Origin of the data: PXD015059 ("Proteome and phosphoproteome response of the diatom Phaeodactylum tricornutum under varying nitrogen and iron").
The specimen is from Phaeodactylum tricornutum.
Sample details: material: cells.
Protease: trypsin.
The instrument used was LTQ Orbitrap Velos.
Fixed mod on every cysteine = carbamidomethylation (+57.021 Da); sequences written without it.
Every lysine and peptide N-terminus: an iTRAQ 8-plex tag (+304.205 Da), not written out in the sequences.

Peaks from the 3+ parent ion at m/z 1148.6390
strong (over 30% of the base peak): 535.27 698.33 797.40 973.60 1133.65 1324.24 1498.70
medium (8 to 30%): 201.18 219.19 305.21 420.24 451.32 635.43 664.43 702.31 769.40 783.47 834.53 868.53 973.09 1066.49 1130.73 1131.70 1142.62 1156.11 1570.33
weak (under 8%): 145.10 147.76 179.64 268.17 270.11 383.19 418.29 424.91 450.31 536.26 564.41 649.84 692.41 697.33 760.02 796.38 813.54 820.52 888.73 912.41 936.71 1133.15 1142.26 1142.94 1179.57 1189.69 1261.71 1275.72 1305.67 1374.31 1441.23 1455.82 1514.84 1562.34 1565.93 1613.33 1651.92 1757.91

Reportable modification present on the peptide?
No reportable modification.

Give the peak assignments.
451.32 y1
564.41 y2
635.43 y3
834.53 y5
1133.65 y8
1565.93 y9
783.47 y9²⁺
868.53 y11²⁺
973.60 y13²⁺
1133.15 y16²⁺
1189.69 y17²⁺
1275.72 y19²⁺
1324.24 y20²⁺
420.24 b1
535.27 b2
698.33 b3
797.40 b4
1066.49 b7
1179.57 b8
1498.70 b11
1156.11 b16²⁺
1305.67 b19²⁺
769.40 a4
1142.62 p-H2O³⁺
1142.94 p-NH3³⁺
270.11 PGD internal
383.19 PGDI internal
813.54 PLGLK internal
305.21 cleaved tag

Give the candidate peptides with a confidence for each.
DDYVPGDIGFDPLGLKPSDAQALK (confidence 0.99)

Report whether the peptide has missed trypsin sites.
Zero missed sites.

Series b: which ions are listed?
b1, b2, b3, b4, b7, b8, b11, b16 and b19.

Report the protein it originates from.
Uncharacterized protein (PTTT1_LOCUS5821, A0A8J9X3A5), residues 16 to 39.